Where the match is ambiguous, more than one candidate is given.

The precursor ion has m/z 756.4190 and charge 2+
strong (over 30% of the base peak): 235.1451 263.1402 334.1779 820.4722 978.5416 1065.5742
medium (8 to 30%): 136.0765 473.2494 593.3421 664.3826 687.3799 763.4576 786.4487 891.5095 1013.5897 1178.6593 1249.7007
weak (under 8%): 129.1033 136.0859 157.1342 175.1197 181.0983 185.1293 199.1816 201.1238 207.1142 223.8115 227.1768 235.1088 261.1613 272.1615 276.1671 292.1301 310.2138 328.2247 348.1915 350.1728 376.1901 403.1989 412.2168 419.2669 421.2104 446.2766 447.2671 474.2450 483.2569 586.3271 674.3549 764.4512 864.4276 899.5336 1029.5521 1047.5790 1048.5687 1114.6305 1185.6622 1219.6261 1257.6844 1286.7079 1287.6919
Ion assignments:
  175.1197 y1 +R
  276.1671 y2 +T
  446.2766 y4 +AV
  593.3421 y5 +F
  664.3826 y6 +A
  763.4576 y7 +V
  820.4722 y8 +G
  891.5095 y9 +A
  978.5416 y10 +S
  1065.5742 y11 +S
  1178.6593 y12 +I
  1249.7007 y13 +A
  263.1402 b2 +VY
  334.1779 b3 +A
  447.2671 b4 +I
  674.3549 b7-H2O
  235.1451 a2
  419.2669 a4
  157.1342 int AI-CO
  185.1293 int AI
  201.1238 int IS
  207.1142 int YA-CO
  235.1088 int YA
  272.1615 int AIS
  348.1915 int YAI
  136.0765 imm(Y)
Sequence: VYAISSAGVAFAVTR
Posterior probability: 99%
Modifications: none | Calculated mass: 1510.8144 Da | Source protein: Protein Wnt-4 (WNT4, P56705) | Organism: Homo sapiens | Observed mass: 1510.823 Da | Stretches of unproven order: V1-Y2, A12-V13

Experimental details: The specimen is from Homo sapiens. How were the ions fragmented? By HCD.